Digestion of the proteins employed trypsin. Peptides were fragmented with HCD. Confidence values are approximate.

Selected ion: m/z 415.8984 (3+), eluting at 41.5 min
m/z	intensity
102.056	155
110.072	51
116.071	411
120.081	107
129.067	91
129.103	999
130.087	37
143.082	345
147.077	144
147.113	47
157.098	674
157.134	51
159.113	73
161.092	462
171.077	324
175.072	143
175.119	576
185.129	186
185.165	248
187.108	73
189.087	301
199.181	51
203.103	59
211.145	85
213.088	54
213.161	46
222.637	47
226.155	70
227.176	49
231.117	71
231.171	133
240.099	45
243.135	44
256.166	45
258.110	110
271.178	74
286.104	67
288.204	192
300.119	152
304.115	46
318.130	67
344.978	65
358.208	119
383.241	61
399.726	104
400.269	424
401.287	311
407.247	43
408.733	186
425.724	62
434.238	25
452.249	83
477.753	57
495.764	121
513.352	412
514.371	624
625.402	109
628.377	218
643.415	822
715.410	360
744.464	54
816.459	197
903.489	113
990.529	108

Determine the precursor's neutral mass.
Evaluating 3 × (m/z − 1.00728) gives 1244.673 Da.

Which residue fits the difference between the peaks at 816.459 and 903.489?
It works out to 87.030, which fits serine (S) (residue mass 87.032).

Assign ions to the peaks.
a1 129.103
b1 157.098
y1 175.119
ST-CO internal 161.092
y3 400.269
y4 513.352
y6 715.410
ST-H2O internal 171.077
ST internal 189.087
y5 628.377
y7 816.459
y7++ 408.733
SS-CO internal 147.077
SS internal 175.072
y9++ 495.764
y6++ 358.208
y8 903.489
y9 990.529
y7-H2O++ 399.726
LP internal 211.145
y8++ 452.249
VS-CO internal 159.113
VS internal 187.108
PK internal 226.155
TSD-H2O internal 286.104
y3-NH3 383.241
TSD internal 304.115
b2 256.166

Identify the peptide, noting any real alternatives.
{"[+43.0058]-LVSSTSDLPKR": "99%"}

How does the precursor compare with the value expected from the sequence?
We calculate m/z 415.8981, so the error is +0.7 ppm.